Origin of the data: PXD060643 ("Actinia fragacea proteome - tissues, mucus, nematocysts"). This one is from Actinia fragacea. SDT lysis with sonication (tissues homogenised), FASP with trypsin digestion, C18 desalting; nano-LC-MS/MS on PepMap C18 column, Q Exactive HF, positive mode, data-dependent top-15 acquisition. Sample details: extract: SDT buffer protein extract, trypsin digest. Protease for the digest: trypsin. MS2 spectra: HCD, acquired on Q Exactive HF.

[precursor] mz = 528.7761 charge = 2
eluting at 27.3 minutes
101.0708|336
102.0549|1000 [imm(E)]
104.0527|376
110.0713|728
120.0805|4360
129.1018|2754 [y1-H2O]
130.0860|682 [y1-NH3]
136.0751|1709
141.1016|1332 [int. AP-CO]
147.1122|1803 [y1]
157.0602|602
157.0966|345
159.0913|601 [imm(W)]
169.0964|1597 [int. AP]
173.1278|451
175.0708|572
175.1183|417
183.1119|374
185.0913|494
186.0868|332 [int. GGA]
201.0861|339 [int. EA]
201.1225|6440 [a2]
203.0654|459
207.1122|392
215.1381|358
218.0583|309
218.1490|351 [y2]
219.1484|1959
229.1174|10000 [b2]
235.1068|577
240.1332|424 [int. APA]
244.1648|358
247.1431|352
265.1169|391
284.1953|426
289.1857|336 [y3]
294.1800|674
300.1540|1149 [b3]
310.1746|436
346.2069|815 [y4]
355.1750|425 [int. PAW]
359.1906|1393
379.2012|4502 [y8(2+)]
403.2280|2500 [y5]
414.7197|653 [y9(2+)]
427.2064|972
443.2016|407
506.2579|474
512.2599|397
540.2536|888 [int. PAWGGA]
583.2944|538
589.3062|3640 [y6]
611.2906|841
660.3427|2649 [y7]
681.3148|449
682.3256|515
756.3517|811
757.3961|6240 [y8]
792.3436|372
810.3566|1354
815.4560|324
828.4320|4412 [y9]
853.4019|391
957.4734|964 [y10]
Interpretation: VEAPAWGGAAK [0.99]
Modifications: none | Molecular formula: C48H73N13O14 | Theoretical neutral mass: 1055.5400 Da | Matched intensity: 68% | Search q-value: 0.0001 | Source protein: Filamin-A-like (LOC116305872, A0A6P8IWE9) | Protein positions: 2534-2544 | Measured neutral mass: 1055.538 Da | Peptide ends: one end was not made by the enzyme